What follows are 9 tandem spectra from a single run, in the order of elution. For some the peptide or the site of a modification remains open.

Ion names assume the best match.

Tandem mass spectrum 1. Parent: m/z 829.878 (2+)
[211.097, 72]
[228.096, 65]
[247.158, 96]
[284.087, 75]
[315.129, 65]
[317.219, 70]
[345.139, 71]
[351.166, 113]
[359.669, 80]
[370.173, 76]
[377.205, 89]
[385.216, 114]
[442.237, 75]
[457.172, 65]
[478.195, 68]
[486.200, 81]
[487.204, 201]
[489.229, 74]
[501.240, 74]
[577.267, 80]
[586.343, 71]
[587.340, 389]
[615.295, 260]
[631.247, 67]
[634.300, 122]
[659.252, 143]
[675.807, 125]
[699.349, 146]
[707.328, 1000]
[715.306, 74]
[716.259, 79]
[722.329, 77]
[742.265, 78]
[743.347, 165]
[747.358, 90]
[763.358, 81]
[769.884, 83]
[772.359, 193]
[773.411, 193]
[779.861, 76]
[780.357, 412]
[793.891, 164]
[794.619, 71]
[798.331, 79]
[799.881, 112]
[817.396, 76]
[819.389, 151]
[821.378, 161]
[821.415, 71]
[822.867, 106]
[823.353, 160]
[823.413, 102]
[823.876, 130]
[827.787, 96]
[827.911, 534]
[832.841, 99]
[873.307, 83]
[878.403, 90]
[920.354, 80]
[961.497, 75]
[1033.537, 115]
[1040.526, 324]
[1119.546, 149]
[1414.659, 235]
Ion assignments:
315.13: b3
577.27: b11^2+
780.36: b7
819.39: b8-H2O
821.38: y7
878.40: y8
1119.55: y10
Ranking:
- ANEHSQLGQTSNSER as its M+1 isotope: 25%

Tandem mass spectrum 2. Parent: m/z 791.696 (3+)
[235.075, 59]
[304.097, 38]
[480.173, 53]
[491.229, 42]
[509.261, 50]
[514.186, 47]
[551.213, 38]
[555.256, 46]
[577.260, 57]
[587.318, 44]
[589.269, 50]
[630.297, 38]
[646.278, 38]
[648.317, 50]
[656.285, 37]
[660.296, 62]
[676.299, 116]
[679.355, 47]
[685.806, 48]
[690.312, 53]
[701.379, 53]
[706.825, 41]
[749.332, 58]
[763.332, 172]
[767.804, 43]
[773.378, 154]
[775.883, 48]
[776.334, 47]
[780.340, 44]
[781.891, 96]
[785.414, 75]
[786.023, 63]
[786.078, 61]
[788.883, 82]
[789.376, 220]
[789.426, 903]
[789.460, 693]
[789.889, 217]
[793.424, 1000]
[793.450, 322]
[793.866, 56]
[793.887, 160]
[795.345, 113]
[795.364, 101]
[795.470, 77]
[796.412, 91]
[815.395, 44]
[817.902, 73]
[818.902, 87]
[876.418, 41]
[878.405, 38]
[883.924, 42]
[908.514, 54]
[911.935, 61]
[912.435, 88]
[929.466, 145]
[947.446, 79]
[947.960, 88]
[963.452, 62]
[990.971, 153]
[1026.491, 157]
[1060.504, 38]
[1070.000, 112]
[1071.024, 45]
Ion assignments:
235.08: b2
304.10: b3-H2O
480.17: b5
551.21: b6
577.26: b11^2+
589.27: y6
656.29: b13^2+
676.30: y7
749.33: b15^2+
763.33: y8
786.02: precursor-NH3^3+
818.90: y16^2+
876.42: y9
911.94: y18^2+
912.44: y18^2+ 13C
947.45: y19^2+
963.45: y10
990.97: y20^2+
1026.49: y21^2+
1070.00: y22^2+
Ranking:
- M(+15.99)SSASAGEYRPSAVSLSSN(+0.98)GGGQR: 85%
Elemental formula: C94H153N31O39S | Bonds covered: 13 of 23 | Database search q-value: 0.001

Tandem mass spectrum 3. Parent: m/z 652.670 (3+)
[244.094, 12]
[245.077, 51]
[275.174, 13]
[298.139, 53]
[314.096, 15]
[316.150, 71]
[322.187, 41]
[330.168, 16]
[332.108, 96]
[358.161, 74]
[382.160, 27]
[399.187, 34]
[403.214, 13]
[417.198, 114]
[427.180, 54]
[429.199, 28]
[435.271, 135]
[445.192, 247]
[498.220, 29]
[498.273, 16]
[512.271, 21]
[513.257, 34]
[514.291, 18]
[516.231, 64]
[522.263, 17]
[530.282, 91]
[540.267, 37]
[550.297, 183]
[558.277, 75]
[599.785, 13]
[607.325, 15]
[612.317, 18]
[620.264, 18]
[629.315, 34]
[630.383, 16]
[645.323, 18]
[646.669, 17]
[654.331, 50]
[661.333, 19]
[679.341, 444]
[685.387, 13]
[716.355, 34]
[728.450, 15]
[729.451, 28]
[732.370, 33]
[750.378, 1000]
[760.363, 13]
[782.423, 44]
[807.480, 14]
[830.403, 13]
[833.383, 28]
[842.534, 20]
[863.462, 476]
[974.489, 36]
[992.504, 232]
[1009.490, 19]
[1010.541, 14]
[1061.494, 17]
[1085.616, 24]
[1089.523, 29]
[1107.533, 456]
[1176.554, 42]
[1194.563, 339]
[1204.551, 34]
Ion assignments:
417.20: b6^2+
498.27: y4
612.32: y5
646.67: precursor-H2O^3+
782.42: y7
833.38: b6
1010.54: y9
1061.49: b8
Ranking:
- (+42.01)-HLTFYELDLGLNHVSR: 30%

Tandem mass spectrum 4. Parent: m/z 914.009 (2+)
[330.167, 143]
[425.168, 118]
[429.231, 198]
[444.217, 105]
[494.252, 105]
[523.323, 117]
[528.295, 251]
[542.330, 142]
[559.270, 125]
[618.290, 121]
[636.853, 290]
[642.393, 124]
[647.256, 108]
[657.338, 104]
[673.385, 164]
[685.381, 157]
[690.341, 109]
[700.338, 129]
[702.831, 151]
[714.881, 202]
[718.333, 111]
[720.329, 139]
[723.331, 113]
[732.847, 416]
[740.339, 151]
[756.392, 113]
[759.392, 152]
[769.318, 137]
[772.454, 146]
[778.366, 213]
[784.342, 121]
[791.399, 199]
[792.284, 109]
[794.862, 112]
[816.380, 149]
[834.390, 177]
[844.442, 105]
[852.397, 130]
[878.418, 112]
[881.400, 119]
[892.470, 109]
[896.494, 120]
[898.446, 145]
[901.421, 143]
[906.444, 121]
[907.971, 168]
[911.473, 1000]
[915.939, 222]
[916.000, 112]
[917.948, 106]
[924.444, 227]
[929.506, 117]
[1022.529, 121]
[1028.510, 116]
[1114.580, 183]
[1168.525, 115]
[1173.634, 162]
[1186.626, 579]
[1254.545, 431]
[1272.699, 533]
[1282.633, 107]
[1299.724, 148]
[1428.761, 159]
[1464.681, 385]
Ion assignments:
528.30: b5
673.39: y6
714.88: y13^2+
772.45: y7
1186.63: y11
1299.72: y12
1428.76: y13
Ranking:
- VVSLELN(+0.98)GELVEGNIIK: 70%

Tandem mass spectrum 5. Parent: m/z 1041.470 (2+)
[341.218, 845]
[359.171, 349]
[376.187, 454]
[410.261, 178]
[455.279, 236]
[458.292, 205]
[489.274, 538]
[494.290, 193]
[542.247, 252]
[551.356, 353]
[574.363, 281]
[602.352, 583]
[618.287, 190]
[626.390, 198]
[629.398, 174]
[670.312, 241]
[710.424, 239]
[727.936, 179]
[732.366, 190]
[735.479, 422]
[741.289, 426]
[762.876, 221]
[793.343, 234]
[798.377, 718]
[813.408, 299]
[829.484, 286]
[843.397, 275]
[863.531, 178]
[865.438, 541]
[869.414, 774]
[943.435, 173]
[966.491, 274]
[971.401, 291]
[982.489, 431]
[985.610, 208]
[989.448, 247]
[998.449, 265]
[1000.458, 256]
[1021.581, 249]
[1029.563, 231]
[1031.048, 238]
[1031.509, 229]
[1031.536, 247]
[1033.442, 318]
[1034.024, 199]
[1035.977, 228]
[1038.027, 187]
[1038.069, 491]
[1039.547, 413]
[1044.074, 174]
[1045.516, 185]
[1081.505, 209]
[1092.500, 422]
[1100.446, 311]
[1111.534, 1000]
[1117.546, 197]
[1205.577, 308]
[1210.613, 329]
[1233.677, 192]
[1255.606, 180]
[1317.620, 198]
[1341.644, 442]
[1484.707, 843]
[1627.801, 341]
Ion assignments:
542.25: y5
670.31: y6
741.29: b6
798.38: y7
869.41: y8
971.40: b8
982.49: y9
1100.45: b9
1111.53: y10
1210.61: y11
1341.64: y12
Ranking:
- FFDEAMMVELAQQTGDLH: 90%
Elemental formula: C91H136N22O30S2 | Bonds covered: 8 of 17 | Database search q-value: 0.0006

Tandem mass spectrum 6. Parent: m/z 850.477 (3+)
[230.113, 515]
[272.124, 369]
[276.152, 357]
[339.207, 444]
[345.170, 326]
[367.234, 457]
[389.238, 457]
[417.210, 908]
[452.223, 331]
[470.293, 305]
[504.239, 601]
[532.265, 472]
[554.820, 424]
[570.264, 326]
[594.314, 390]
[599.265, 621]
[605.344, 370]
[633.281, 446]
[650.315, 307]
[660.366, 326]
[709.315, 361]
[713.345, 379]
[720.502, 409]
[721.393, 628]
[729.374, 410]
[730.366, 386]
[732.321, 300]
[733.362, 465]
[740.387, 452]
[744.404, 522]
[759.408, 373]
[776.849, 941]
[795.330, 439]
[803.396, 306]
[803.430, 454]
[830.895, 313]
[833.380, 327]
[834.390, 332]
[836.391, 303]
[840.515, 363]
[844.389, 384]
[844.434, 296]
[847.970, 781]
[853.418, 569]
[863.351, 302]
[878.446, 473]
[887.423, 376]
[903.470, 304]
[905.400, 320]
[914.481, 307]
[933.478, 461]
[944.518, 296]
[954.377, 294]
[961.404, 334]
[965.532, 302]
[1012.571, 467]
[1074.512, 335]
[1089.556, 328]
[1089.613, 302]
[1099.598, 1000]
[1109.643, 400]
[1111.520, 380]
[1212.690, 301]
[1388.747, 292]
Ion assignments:
276.15: y2
389.24: y3
470.29: b5
721.39: y14^2+
840.52: y8
1012.57: y10
1099.60: y11
1212.69: y12
Ranking:
- LALTAAGSNPLVTQLSN(+0.98)GPLGALLEK: 85%
Elemental formula: C113H193N29O37 | Bonds covered: 8 of 25 | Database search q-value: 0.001

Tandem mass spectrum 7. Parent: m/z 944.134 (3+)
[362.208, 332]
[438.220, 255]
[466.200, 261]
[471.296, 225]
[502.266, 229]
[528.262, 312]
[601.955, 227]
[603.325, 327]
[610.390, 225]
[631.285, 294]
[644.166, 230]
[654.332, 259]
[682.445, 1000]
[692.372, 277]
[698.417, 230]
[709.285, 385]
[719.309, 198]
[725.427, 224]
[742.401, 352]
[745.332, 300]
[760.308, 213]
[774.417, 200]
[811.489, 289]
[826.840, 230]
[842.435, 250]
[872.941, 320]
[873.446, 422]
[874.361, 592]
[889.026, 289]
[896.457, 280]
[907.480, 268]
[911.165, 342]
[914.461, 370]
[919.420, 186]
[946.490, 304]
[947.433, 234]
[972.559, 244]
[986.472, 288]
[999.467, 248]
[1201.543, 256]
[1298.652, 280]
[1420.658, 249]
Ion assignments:
466.20: int EHQA
631.29: y5
745.33: y6
760.31: b7
872.94: b16^2+
873.45: b16^2+ 13C
874.36: y7
914.46: y16-NH3^2+
986.47: b9
1201.54: y10
1298.65: b12
Ranking:
- SENKDDALLALQIAFDLVENEHQAF: 90%
Elemental formula: C125H192N32O43 | Bonds covered: 8 of 24 | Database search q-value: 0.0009

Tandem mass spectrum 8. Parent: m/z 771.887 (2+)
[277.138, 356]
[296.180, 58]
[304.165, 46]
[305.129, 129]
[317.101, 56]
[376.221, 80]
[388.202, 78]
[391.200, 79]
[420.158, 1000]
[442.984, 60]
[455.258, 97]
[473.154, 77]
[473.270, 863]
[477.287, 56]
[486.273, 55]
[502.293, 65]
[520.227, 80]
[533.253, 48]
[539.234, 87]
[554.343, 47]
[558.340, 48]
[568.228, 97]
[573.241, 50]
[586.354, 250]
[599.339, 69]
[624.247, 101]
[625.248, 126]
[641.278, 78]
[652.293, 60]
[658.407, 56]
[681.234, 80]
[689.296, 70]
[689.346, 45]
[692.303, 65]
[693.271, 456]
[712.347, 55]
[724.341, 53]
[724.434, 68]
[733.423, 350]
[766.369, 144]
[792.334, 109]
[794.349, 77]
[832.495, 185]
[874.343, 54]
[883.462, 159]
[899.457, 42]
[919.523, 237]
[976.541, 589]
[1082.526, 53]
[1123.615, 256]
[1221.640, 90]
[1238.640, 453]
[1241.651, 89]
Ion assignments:
277.14: a2
305.13: b2
376.22: y4
391.20: int FGSV
420.16: b3
455.26: y5-H2O
473.27: y5
586.35: y6
624.25: b5
693.27: b6-H2O
733.42: y7
792.33: b7-H2O
832.50: y8
919.52: y9
976.54: y10
1123.62: y11
1238.64: y12
Ranking:
- (+26.02)-FMDFGSVFLPSAAK: 85%
Bonds covered: 9 of 13 | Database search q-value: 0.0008

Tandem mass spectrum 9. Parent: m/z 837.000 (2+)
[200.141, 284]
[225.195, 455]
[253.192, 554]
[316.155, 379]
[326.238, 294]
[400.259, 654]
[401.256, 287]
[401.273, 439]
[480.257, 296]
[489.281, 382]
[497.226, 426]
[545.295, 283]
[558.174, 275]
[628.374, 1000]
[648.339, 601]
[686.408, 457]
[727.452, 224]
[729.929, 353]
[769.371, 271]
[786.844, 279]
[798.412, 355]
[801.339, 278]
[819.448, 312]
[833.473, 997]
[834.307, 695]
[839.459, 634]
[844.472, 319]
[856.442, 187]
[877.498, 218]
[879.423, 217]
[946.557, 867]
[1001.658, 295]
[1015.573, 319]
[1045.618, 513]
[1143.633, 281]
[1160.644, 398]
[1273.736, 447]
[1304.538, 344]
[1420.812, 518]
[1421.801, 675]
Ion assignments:
225.20: a2
253.19: b2
400.26: b3
628.37: b5
686.41: y6
727.45: b6
833.47: y7
946.56: y8
1045.62: y9
1143.63: y10-NH3
1160.64: y10
1273.74: y11
1420.81: y12
Ranking:
- (+26.02)-ILFLDVIFPLSLEK: 75%

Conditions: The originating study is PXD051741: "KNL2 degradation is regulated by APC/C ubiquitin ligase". The sample under study is from Arabidopsis thaliana. Sample conditions: extract: IgG bead affinity purification, in-gel tryptic digest. For digestion, trypsin was used. The mass spectrometer used for acquisition was maXis.